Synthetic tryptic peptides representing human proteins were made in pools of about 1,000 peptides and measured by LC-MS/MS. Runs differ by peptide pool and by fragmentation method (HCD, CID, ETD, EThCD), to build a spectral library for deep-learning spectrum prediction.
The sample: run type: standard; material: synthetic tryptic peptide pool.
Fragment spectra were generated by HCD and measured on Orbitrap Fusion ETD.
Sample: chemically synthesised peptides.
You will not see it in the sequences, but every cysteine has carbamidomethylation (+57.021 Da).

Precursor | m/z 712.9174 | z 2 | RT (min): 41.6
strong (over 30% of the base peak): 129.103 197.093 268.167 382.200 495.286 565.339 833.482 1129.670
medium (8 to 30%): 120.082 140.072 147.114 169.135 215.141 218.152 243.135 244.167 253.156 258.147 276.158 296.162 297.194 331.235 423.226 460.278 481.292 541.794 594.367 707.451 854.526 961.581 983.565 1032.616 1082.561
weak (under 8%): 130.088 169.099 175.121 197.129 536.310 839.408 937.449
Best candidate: [+42.0106]-GPVPAKPTVLFEK (0.85)
Calculated mass: 1423.8075 Da | Matched intensity: 63% | Bonds covered: 9 of 12 | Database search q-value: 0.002 | Neutral mass: 1423.820 Da
Annotation: 120.082 = immonium F | 129.103 = y1-H2O | 130.088 = y1-NH3 | 147.114 = y1 | 169.099 = a2 | 169.135 = internal-PV-CO | 197.093 = b2 | 197.129 = internal-PV | 258.147 = y2-H2O | 268.167 = a3 | 276.158 = y2 | 296.162 = b3 | 297.194 = internal-PAK | 423.226 = y3 | 481.292 = y8++ | 536.310 = y4 | 565.339 = y10++ | 594.367 = internal-PAKPTV | 833.482 = y7 | 961.581 = y8 | 1032.616 = y9 | 1129.670 = y10